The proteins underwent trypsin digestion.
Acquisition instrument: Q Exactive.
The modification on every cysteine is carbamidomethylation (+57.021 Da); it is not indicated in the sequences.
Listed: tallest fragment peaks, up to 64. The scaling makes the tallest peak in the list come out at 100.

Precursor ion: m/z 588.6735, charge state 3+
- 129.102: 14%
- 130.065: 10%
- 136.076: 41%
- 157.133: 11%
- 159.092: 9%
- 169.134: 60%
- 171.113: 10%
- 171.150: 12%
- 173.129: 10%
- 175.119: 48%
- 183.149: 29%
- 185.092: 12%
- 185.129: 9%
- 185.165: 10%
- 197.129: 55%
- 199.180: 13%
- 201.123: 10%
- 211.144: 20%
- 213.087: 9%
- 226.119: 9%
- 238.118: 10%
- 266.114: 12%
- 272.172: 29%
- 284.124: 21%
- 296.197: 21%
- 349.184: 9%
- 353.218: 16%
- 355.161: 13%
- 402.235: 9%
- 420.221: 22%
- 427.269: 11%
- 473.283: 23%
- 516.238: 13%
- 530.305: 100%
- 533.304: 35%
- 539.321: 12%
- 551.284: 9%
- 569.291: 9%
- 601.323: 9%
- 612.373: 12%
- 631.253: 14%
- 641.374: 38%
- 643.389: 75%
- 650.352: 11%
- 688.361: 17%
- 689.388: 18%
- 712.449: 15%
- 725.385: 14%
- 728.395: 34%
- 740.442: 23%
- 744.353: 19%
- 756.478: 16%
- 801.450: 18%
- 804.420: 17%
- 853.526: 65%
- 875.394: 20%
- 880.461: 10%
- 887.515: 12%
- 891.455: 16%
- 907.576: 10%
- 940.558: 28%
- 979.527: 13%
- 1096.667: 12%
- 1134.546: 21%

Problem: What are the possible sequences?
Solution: ETAAPVVGVSPIIGGAAVR
Assignment confidence: very high, 99%

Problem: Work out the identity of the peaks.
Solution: 175.12 = y1, 213.09 = b2-H2O, 284.12 = b3-H2O, 296.20 = int(PVV), 353.22 = int(PVVG), 355.16 = b4-H2O, 427.27 = y9(2+), 473.28 = y5, 530.31 = y6, 539.32 = int(PVVGVS), 551.28 = b6-H2O, 569.29 = b6, 643.39 = y7, 650.35 = b7-H2O, 725.39 = b8, 756.48 = y8, 853.53 = y9, 940.56 = y10
Another precursor seems to contribute: RIDLTEYADGVLASSR, 3+, precursor 589.31. Ions: 349.18 = y3, 420.22 = y4, 533.30 = y5, 728.40 = b6, 804.42 = y8, 891.46 = b7, 1134.55 = b10